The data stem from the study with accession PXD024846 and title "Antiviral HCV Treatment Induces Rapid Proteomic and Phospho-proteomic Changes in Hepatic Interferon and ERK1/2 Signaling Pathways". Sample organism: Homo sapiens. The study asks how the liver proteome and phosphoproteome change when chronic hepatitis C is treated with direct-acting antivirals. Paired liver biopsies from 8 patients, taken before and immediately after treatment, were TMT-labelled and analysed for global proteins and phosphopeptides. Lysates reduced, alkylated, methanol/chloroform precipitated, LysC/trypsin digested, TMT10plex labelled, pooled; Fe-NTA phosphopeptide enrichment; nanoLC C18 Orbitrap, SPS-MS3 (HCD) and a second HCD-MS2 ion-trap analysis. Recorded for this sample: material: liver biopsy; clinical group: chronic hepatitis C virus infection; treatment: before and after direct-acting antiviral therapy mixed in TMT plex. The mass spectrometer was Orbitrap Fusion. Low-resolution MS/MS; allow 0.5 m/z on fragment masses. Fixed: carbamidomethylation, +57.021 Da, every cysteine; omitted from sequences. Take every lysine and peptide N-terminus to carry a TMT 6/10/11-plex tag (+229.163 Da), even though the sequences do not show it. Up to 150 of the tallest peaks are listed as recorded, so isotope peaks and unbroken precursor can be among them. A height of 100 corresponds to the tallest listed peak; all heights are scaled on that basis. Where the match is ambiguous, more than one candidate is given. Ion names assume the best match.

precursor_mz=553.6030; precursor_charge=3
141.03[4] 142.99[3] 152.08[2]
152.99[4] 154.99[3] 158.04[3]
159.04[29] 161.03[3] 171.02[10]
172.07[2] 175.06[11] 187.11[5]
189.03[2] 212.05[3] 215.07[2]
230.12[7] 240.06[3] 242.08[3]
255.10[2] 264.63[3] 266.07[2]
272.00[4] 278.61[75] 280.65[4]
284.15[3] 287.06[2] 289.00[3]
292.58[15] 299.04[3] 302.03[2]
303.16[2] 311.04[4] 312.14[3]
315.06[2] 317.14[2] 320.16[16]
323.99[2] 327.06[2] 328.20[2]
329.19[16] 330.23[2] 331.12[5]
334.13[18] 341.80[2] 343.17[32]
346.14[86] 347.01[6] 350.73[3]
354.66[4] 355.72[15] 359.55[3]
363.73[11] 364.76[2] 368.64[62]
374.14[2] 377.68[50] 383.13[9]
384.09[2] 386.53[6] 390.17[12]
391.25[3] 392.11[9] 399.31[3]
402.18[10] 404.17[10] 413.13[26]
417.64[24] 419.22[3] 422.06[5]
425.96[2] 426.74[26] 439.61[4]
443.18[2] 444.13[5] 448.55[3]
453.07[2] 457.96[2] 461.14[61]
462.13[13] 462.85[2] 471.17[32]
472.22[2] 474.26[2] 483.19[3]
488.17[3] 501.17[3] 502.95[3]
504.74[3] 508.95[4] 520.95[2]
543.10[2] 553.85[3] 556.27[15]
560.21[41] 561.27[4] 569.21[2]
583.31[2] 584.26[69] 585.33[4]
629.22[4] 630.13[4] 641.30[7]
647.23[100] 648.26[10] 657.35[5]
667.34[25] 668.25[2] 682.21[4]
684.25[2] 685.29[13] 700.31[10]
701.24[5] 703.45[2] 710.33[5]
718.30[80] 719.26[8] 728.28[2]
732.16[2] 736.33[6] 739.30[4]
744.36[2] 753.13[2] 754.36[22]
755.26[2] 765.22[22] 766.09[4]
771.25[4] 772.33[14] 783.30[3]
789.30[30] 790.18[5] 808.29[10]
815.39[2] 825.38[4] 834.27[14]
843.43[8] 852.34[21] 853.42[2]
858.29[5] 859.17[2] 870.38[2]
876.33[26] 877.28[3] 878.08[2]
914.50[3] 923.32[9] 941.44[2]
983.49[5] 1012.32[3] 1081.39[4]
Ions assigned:
158.04 y1-NH3
175.06 y1
289.00 y2
303.16 a1
329.19 y3-NH3
331.12 b1
346.14 y3
392.11 b5++
402.18 b2
444.13 y4-NH3
461.14 y4
462.13 y4 13C
471.17 b7++ or b3-H3PO4
560.21 y5
561.27 y5 13C
569.21 b3
584.26 b4-H3PO4
585.33 b4-H3PO4 13C
647.23 y6
648.26 y6 13C
682.21 b4
685.29 b5-H3PO4
700.31 y7-H2O
718.30 y7
719.26 y7 13C
765.22 b5-H2O
766.09 b5-H2O 13C
772.33 b6-H3PO4 or y8-NH3
783.30 b5
789.30 y8
790.18 y8 13C
843.43 b7-H3PO4
852.34 b6-H2O
853.42 b6-H2O 13C
876.33 y9
877.28 y9 13C
914.50 b8-H3PO4
941.44 b7
Potential peptides:
* TAS(ph)LTSAASVDGNR (prob. 98%)
Mods: phosphorylation on S3; Monoisotopic mass: 1657.7875 Da; Error: -0.2 ppm; Intensity explained: 48%; Bond coverage: 13 of 13; Taxon: Homo sapiens; Order not shown by the fragments: none